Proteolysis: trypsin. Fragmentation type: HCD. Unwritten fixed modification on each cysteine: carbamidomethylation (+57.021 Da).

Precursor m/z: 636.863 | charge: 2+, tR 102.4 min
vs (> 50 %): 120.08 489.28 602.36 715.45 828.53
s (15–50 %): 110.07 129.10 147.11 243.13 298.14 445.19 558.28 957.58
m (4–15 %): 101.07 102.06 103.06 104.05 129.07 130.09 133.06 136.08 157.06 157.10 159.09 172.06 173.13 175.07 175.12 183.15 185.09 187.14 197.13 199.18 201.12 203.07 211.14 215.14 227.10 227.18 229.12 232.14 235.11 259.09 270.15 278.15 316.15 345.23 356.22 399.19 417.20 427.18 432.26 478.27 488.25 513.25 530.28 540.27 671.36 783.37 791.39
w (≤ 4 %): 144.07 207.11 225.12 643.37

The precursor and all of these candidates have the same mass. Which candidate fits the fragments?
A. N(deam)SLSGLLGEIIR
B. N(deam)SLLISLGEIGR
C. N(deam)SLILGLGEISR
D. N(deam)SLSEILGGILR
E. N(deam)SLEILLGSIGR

Choose E, N(deam)SLEILLGSIGR. How many b and y ions does each candidate match? 4 for A, 6 for B, 4 for C, 4 for D and 14 for E.

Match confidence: almost certain, 99%
Fragment ions: y(5) = 489.28, y(7) = 715.45, y(6) = 602.36, y(8) = 828.53, y(9) = 957.58, b(4) = 445.19, b(3)-H2O = 298.14, internal LE = 243.13, b(5) = 558.28, y(1) = 175.12, imm. E = 102.06, internal LE-CO = 215.14, b(3) = 316.15, internal SL-CO = 173.13, y(4) = 432.26, internal SL = 201.12, b(4)-H2O = 427.18, b(2) = 203.07, b(6) = 671.36, a(4) = 417.20, b(5)-H2O = 540.27, internal LEI = 356.22, internal IL-CO = 199.18, a(2) = 175.07, a(5) = 530.28, y(2) = 232.14, internal IL = 227.18, y(3) = 345.23, internal LE-H2O = 225.12, a(6) = 643.37